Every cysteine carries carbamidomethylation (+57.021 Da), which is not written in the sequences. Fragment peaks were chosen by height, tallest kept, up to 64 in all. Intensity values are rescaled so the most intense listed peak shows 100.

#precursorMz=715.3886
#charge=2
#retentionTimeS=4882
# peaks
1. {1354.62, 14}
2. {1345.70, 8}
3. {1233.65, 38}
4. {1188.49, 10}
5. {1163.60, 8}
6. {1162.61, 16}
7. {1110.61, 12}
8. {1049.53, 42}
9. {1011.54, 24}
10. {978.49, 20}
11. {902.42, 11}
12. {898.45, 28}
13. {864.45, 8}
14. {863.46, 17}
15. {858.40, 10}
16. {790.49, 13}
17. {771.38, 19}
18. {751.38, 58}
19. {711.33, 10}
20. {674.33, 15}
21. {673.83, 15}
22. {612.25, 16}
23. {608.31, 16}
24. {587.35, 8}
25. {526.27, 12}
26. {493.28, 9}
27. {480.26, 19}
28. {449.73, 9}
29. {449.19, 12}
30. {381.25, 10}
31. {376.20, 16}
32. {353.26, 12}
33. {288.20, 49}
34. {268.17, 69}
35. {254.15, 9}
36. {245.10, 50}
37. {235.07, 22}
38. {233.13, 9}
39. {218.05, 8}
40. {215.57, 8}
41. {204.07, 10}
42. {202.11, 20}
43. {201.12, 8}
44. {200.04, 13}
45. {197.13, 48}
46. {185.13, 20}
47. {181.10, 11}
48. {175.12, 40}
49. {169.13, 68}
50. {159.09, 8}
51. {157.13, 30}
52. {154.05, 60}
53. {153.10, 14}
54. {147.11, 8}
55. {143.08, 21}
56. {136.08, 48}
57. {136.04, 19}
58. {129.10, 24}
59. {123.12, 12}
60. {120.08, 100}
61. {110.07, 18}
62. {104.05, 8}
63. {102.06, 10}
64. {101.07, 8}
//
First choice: PVAIADFEALDIR [near certain]
Theoretical neutral mass: 1428.7613 Da
Precursor error: +1.0 ppm
Explained intensity: 40%
Bonds covered: 8 of 12
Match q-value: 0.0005
Protein match: tRNA-binding domain-containing protein (Esi_0092_0047, D7G8W1)
Residues: 25-37
Taxon: Ectocarpus siliculosus
Neutral mass: 1428.763 Da
Order taken from the database: P1-V2, F7-E8, A9-D11
Assignments: 102.06 = imm E; 120.08 = imm F; 169.13 = a2; 175.12 = y1; 197.13 = b2; 268.17 = b3; 288.20 = y2; 353.26 = a4; 381.25 = b4; 587.35 = y5; 863.46 = y7; 978.49 = y8; 1049.53 = y9; 1162.61 = y10; 1233.65 = y11

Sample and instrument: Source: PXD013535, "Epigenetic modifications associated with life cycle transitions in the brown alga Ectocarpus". This sample is of Ectocarpus siliculosus origin. Sample conditions: strain: Ec32; material: histones from isolated nuclei; extract: acid-extracted histones, SDS-PAGE gel band, protease digest. Proteins were digested with trypsin. Spectra were recorded on Q Exactive HF-X using HCD fragmentation.